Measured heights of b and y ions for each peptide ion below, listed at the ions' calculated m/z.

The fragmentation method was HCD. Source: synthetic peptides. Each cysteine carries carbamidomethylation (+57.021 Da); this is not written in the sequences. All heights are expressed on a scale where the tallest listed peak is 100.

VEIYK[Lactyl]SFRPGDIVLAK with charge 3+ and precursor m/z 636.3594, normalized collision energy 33
147.113 41 y1+
218.150 43 y2+
229.118 100 b2+
331.234 25 y3+
342.202 10 b3+
430.302 8 y4+
484.798 2 y9++
543.386 9 y5+
558.332 5 y10++
601.848 28 y11++
625.332 17 b10++
701.906 36 y12++
739.388 4 b12++
783.438 59 y13++
812.488 13 y8+
839.980 73 y14++
904.501 36 y15++
1202.689 7 y11+
1249.658 12 b10+
1402.805 4 y12+
1477.769 5 b12+

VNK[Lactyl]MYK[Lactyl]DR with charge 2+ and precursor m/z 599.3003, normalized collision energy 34
175.119 25 y1+
214.119 11 b2+
414.235 14 b3+
490.262 18 y3+
492.745 7 y6++
545.275 2 b4+
653.325 59 y4+
784.366 100 y5+
984.482 30 y6+

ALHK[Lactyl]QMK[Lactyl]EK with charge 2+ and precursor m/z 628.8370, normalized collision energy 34
147.113 15 y1+
185.128 3 b2+
276.155 10 y2+
322.187 28 b3+
476.271 13 y3+
522.303 11 b4+
536.776 100 y7++
593.318 10 y8++
607.312 13 y4+
650.362 10 b5+
735.371 24 y5+
781.403 8 b6+
935.487 53 y6+
981.519 7 b7+
1072.546 21 y7+
1110.561 5 b8+

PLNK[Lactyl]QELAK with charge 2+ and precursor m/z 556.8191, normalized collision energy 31
147.113 70 y1+
211.144 37 b2+
218.150 25 y2+
325.187 21 b3+
327.184 6 b5++
331.234 16 y3+
391.706 10 b6++
451.751 3 y7++
460.277 27 y4+
483.766 2 b8++
525.303 18 b4+
588.335 26 y5+
653.362 15 b5+
782.404 26 b6+
788.451 24 y6+
895.488 9 b7+
902.494 100 y7+
1015.578 33 y8+

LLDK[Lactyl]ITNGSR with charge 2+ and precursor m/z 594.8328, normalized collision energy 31
175.119 76 y1+
227.175 38 b2+
262.151 6 y2+
319.172 11 y3+
328.205 2 b5++
342.202 19 b3+
424.235 1 y7++
433.215 20 y4+
464.261 2 b8++
481.749 6 y8++
534.263 92 y5+
538.291 8 y9++
542.318 17 b4+
647.347 65 y6+
655.403 1 b5+
847.463 35 y7+
962.490 100 y8+
1014.547 1 b9+
1075.574 9 y9+

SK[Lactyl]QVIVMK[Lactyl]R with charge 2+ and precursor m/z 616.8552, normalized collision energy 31
175.119 36 y1+
258.145 3 b4++
288.155 84 b2+
303.176 3 y4++
359.718 1 y5++
375.235 12 y2+
416.214 64 b3+
506.276 30 y3+
515.282 18 b4+
529.799 1 b8++
573.339 2 y8++
605.344 60 y4+
628.366 4 b5+
718.428 80 y5+
727.435 2 b6+
817.496 68 y6+
858.475 1 b7+
945.555 100 y7+
1145.671 1 y8+

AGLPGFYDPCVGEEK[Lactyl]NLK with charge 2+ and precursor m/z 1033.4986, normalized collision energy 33
147.113 42 y1+
242.150 19 b3+
260.197 21 y2+
339.203 10 b4+
374.240 26 y3+
396.224 11 b5+
574.356 58 y4+
703.398 42 y5+
832.441 16 y6+
889.463 100 y7+
988.531 39 y8+

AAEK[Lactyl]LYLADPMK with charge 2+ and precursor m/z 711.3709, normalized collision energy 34
143.081 17 b2+
147.113 14 y1+
272.124 8 b3+
278.153 10 y2+
375.206 100 y3+
472.240 16 b4+
490.233 19 y4+
561.270 19 y5+
585.324 5 b5+
674.354 25 y6+
748.388 3 b6+
837.417 51 y7+
950.502 40 y8+
1047.536 1 b9+
1150.618 12 y9+
1279.660 6 y10+

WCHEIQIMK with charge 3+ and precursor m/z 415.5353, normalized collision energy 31
147.113 100 y1+
196.122 1 y3++
278.153 11 y2+
307.113 3 b4++
391.237 4 y3+
427.684 2 b6++
449.744 4 y7++
484.176 2 b3+
519.296 5 y4+
529.760 9 y8++
549.747 1 b8++
613.219 3 b4+
726.303 1 b5+
761.423 1 y6+
854.361 1 b6+
967.445 1 b7+